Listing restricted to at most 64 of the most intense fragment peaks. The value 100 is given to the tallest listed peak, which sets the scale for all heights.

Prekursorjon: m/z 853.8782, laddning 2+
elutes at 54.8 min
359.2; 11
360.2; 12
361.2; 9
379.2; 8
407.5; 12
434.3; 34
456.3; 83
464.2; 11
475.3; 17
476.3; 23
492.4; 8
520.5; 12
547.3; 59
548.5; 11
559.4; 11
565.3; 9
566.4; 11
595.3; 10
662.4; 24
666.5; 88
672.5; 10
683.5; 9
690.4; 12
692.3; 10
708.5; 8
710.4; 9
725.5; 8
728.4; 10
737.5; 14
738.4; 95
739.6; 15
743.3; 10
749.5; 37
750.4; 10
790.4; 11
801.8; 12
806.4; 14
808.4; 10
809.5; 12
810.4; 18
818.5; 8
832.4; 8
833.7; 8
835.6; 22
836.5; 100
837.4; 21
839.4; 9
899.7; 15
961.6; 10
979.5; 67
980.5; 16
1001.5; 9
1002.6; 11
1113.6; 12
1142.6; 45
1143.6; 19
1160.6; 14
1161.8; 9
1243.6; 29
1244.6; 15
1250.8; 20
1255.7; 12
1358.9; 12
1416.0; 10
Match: FGSGDTYETSDIGTTR (99%)
Theoretical neutral mass: 1705.7431 Da
Precursor mass error: -0.7 ppm
Bond coverage: 8 of 15
Protein match: NAD(P)-binding domain-containing protein (MXAN_7254, Q1CW56)
Organism: Myxococcus xanthus
Precursor neutral mass: 1705.742 Da
Identified fragments: {"y9": 979.5, "y5 or b6-H2O": 547.3, "y10": 1142.6, "y7": 749.5, "y4": 434.3, "y11": 1243.6, "y6": 662.4, "y10 isotope": 1143.6, "y9 isotope": 980.5, "y11 isotope": 1244.6, "b11": 1160.6, "y3-NH3": 360.2, "b12-H2O": 1255.7, "b5": 464.2, "b7": 728.4, "y7 isotope": 750.4, "b6": 565.3, "b8-H2O": 839.4, "b11 isotope": 1161.8, "b7-H2O": 710.4, "y13++": 708.5}

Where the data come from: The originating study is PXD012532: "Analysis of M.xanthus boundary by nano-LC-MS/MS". Organism of origin: Myxococcus xanthus DK 1622. Proteomics of Myxococcus xanthus colony boundaries formed between wild-type DK1622 and the incompatible immunity mutant ΔMXAN_0049 on agar plates. Cells from the boundary zone are compared with cells from non-boundary interaction zones (DK1622 against DK1622 and ΔMXAN_0049 against ΔMXAN_0049), with three biological replicates each. The sample: strain: DK1622; material: colony cells from interaction zone; medium: CTT agar (1.5%); pairing: wild type with wild type (non-boundary); genotype: wild type. The digestion used trypsin. Fragment spectra were generated by CID and measured on LTQ Orbitrap Velos. Low-resolution MS/MS; allow 0.5 m/z on fragment masses.